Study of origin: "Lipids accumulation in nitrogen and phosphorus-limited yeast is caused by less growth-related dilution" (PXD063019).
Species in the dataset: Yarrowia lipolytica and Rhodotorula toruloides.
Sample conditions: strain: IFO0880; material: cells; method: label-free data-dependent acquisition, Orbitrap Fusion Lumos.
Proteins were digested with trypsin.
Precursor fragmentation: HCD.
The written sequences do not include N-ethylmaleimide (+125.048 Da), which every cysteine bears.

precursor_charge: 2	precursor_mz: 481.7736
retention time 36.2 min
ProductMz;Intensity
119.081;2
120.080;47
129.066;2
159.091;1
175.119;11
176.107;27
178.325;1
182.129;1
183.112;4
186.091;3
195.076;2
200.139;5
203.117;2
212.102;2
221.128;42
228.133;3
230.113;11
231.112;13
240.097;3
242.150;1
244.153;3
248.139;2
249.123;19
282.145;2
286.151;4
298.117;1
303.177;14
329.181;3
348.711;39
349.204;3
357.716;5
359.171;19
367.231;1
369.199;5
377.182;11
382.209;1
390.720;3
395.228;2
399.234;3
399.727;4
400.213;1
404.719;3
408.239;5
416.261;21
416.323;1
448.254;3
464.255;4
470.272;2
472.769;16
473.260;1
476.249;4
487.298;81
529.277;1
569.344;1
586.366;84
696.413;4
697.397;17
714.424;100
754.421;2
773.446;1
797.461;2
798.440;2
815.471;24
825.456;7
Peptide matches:
  FTQVALQR [0.99]
PTMs: none
Theoretical neutral mass: 961.5345 Da
Explained intensity: 82%
Cleavages seen: 7 of 7
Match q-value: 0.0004
Observed mass: 961.533 Da
Stretches of unproven order: none
Identified fragments: 120.080 = immonium F; 175.119 = y1; 200.139 = internal-QV-CO; 212.102 = internal-TQ-H2O; 221.128 = a2; 228.133 = internal-QV; 230.113 = internal-TQ; 231.112 = b2-H2O; 242.150 = internal-LQ; 244.153 = y4²⁺; 249.123 = b2; 286.151 = y2-NH3; 303.177 = y2; 329.181 = internal-TQV; 349.204 = y6-NH3²⁺; 357.716 = y6²⁺; 359.171 = b3-H2O; 377.182 = b3; 399.234 = y3-NH3; 399.727 = y7-NH3²⁺; 408.239 = y7²⁺; 416.261 = y3; 448.254 = a4; 470.272 = y4-NH3; 472.769 = precursor-H2O²⁺; 473.260 = precursor-NH3²⁺; 476.249 = b4; 487.298 = y4; 529.277 = b5-H2O; 569.344 = y5-NH3; 586.366 = y5; 697.397 = y6-NH3; 714.424 = y6; 797.461 = y7-H2O; 798.440 = y7-NH3; 815.471 = y7